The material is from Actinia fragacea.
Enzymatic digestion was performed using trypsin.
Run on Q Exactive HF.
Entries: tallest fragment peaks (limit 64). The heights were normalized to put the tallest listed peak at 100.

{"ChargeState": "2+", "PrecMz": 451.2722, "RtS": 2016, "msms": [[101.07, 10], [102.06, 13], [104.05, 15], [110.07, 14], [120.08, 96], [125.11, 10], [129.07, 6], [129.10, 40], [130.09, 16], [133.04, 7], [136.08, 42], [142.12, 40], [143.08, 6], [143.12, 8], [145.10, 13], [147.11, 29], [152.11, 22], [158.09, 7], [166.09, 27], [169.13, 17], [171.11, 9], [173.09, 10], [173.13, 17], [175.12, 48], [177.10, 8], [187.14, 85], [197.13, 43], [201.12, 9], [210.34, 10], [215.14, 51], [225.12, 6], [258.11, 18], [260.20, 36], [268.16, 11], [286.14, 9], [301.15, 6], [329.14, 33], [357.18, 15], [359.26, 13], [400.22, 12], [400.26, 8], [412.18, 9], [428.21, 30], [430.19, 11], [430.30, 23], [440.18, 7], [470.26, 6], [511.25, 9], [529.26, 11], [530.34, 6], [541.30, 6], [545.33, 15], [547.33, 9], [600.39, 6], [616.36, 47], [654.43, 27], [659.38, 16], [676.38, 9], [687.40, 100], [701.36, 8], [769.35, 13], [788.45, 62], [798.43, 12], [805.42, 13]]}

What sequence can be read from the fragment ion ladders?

Neutral precursor mass: 900.530 Da, from m/z 451.2722 at charge 2+.

From a start of water plus a proton (19.018), the y ions read from the C-terminal end:
y1 147.11: +128.09 = K
y2 260.20: +113.09 = L/I
y3 359.26: +99.06 = V
y4 430.30: +71.04 = A
y5 545.33: +115.03 = D
y6 616.36: +71.03 = A
y7 687.40: +71.04 = A
y8 788.45: +101.05 = T
Between the last y ion and the whole peptide (MH+): 113.09 = L/I

For the matched peptide, LTAADAVLK, the calculated mass is 900.528 Da. The mass differences alone cannot distinguish L from I.

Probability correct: 0.99
Ions assigned: y1-H2O at 129.10, y1-NH3 at 130.09, y1 at 147.11, a2 at 187.14, b2-H2O at 197.13, b2 at 215.14, internal AAD at 258.11, y2 at 260.20, b3-H2O at 268.16, internal DAV at 286.14, internal AADA at 329.14, internal ADAV at 357.18, y3 at 359.26, y4 at 430.30, y5 at 545.33, y6 at 616.36, y7 at 687.40, y8 at 788.45